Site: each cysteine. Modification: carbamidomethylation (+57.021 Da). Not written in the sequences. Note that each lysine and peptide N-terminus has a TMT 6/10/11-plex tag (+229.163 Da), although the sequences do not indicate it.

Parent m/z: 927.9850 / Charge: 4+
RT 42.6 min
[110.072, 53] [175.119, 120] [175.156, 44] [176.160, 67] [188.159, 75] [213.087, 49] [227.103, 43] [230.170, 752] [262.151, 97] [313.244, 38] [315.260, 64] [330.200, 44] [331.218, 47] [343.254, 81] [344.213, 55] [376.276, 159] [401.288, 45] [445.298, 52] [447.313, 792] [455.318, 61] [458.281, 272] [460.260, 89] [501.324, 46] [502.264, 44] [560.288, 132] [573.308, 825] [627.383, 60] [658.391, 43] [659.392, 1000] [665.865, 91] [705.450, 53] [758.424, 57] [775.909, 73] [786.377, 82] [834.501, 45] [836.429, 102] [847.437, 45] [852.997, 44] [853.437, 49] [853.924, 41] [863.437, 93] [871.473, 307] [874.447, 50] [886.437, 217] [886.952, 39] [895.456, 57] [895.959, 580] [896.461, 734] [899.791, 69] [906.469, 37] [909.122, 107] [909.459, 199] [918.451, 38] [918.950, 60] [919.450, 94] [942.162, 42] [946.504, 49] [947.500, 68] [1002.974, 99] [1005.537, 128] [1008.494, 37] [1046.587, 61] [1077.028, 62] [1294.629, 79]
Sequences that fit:
1. IDDPTDSKPEDW(+31.99)DKPEHIPDPDAK - 85%
PTMs: dioxidation on W12
Molecular formula: C152[13C]16H258N34[15N]4O55
Monoisotopic mass: 3707.8978 Da
Precursor error: +3.5 ppm
Matched intensity: 60%
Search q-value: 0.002
Organism: Mus musculus
Order not fixed by the main ion series: P4-D6, S7-K8, P9-D11, W12-D13, K14-E16, P19-D20, P21-D22
Identified fragments:
[110.072, 53][immonium H] [175.119, 120][?] [175.156, 44][?] [176.160, 67][?] [188.159, 75][?] [213.087, 49][internal-DP] [227.103, 43][internal-PE] [230.170, 752][cleaved tag] [262.151, 97][?] [313.244, 38][?] [315.260, 64][a(1)] [330.200, 44][y(4)++] [331.218, 47][?] [343.254, 81][b(1)] [344.213, 55][?] [376.276, 159][y(1)] [401.288, 45][?] [445.298, 52][internal-SK] [447.313, 792][y(2)] [455.318, 61][internal-KP] [458.281, 272][b(2)] [460.260, 89][?] [501.324, 46][?] [502.264, 44][?] [560.288, 132][?] [573.308, 825][b(3)] [627.383, 60][?] [658.391, 43][?] [659.392, 1000][y(4)] [665.865, 91][b(8)++] [705.450, 53][?] [758.424, 57][internal-PTDSK] [775.909, 73][?] [786.377, 82][?] [834.501, 45][?] [836.429, 102][b(11)++] [847.437, 45][?] [852.997, 44][?] [853.437, 49][?] [853.924, 41][?] [863.437, 93][b(16)+++] [871.473, 307][y(6)] [874.447, 50][?] [886.437, 217][b(6)] [886.952, 39][?] [895.456, 57][?] [895.959, 580][?] [896.461, 734][?] [899.791, 69][?] [906.469, 37][?] [909.122, 107][b(17)+++] [909.459, 199][b(17)+++ iso1] [918.451, 38][?] [918.950, 60][?] [919.450, 94][?] [942.162, 42][?] [946.504, 49][?] [947.500, 68][?] [1002.974, 99][b(13)++] [1005.537, 128][?] [1008.494, 37][?] [1046.587, 61][?] [1077.028, 62][?] [1294.629, 79][?]

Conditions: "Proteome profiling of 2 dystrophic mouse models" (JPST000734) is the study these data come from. The sample was taken from Mus musculus. Conditions of this sample: strain: C57BL/6 background; material: tibialis anterior muscle; health: mixed: healthy and Duchenne muscular dystrophy models; time: 16 weeks of age; multiplexed genotypes: wild type, mdx, mdx52 (3 mice each); fraction: IEF fraction 19. enzyme=trypsin. Precursors were fragmented using HCD; instrument: Q Exactive.